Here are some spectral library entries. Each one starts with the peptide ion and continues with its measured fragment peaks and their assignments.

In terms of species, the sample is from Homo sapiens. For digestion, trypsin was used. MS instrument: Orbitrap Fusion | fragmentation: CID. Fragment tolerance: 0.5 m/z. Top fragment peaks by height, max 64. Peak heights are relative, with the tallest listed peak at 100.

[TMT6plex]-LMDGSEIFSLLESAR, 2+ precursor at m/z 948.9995
343.26 13 b1
359.23 13
376.24 43
474.28 12 b2
489.35 14
589.34 75 b3
620.26 10
716.46 10
733.46 21 b5
743.66 10
754.30 13
755.22 10
761.33 16
770.85 10
788.21 10
792.23 11
799.88 13
832.77 10
848.53 67
850.13 15
854.15 16
862.54 32 b6
880.52 12
883.20 17
884.02 100
884.72 18
899.58 12
913.39 15
920.82 13
921.68 15
922.59 12 y8
926.37 16
927.54 23
930.62 24
932.58 27
936.76 20
937.47 10
939.65 17
975.49 11 b7
997.62 11
998.93 16
1024.73 10
1035.94 16
1048.31 15
1086.51 13
1104.29 12
1122.62 11 b8
1156.26 10
1176.25 12
1186.00 13
1191.65 17 b9-18
1226.17 10
1227.48 11
1234.57 16
1235.63 48
1307.89 10
1308.73 98 y12
1311.89 14
1423.92 12
1424.87 14
1554.84 15 y14
1739.14 10
1740.78 13
1741.77 12
Conf.: 0.99

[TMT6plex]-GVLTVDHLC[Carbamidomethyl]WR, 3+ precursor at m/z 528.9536
242.11 12
270.09 13
302.75 10
328.73 10
361.12 7 y2
368.03 11
376.29 27
377.24 10
382.29 7
386.32 67 b2 or y5^2+
390.55 9
394.24 19
403.37 25
426.54 7
437.83 12
443.86 20 y6^2+
462.44 13
476.42 52 b7^2+
477.60 8
481.96 14
482.86 8
487.70 65
489.41 8
490.36 13
493.46 82 y7^2+
494.44 13
499.50 13
502.57 42
508.38 17
511.09 10
511.95 10
514.51 9
516.26 9
517.19 18
517.98 17
519.47 9
521.26 34 y3
522.18 15 y3 M+1
523.12 100 precursor-18^3+
582.49 9
600.40 25 b4 or y9^2+
602.55 7
604.44 11
605.41 17
612.68 8
634.29 44 y4
635.26 11 y4 M+1
673.42 14
674.49 10
692.44 12
699.45 12 b5
713.74 8
714.60 12
715.52 15
771.36 9 y5
788.43 29
789.49 15
805.51 16
806.47 10
814.57 42 b6
815.53 18 b6 M+1
851.42 7
886.44 13 y6
887.47 7 y6 M+1
Conf.: 0.98

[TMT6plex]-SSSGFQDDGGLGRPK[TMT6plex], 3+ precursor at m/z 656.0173
230.21 6
317.26 4 b1
376.22 8 y1 or a2
457.25 100 y7^2+
457.94 34
473.33 28 y2
474.31 6 y2 M+1
492.67 4
504.45 5
505.56 4
506.50 4
514.18 5
515.02 47 y8^2+
560.31 5
561.27 6
587.50 4
602.36 8
612.36 9 y3-17
615.70 3
617.53 4
619.96 5
624.12 19
625.06 5
626.09 3
626.80 6
634.05 7
634.92 18
636.12 5
638.39 7
639.54 9
640.41 6
641.30 6
642.16 4
643.95 12
644.96 7
647.23 18
649.94 11
669.53 7
689.34 3
695.32 5 b5
696.66 4
702.64 8
703.65 6
731.58 5
738.56 11 y12^2+ or b13-18^2+
747.57 8 b13^2+
759.51 4
766.93 4
805.50 4 b6-18
822.24 5
823.50 6 b6
825.59 10 y14^2+
869.06 6
896.31 11
897.28 3
898.03 5
904.73 44
905.73 37
906.53 15
938.49 19 b7
939.47 6 b7 M+1
1036.47 4
1053.50 43 b8
1054.50 11 b8 M+1
Conf.: 0.99

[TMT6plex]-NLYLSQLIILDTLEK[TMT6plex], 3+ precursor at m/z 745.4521
313.24 2
376.29 19 y1
377.27 2 y1 M+1
465.18 1
487.35 5 y2-18
504.38 2
505.33 60 y2
506.28 12 y2 M+1
507.33 1
531.41 8
572.37 2
588.08 13 b8^2+
588.97 2
618.47 8 y3
619.50 2 y3 M+1
620.43 1
644.35 15 b9^2+ or y9^2+
644.96 11
685.43 1
701.12 18 b10^2+
701.95 3
719.43 4 y4
720.55 1 y4 M+1
733.65 10 b4
734.52 1 b4 M+1
800.17 15 b12-18^2+
809.16 24 b12^2+
809.99 4
816.47 6 y5-18
817.59 4 y5-18 M+1
834.51 7 y5
835.54 2 y5 M+1
844.04 1
856.73 100 b13-18^2+
857.61 21
865.70 18 b13^2+
866.55 4
921.15 2
929.87 10 b14^2+
930.63 12
947.59 3 y6
948.56 2 b6
949.54 1 b6 M+1
1042.60 1
1060.62 1 y7
1061.68 3 b7
1062.71 1 b7 M+1
1126.59 1
1174.71 3 b8
1175.81 1 b8 M+1
1287.87 3 b9
1288.92 2 b9 M+1
Conf.: 0.99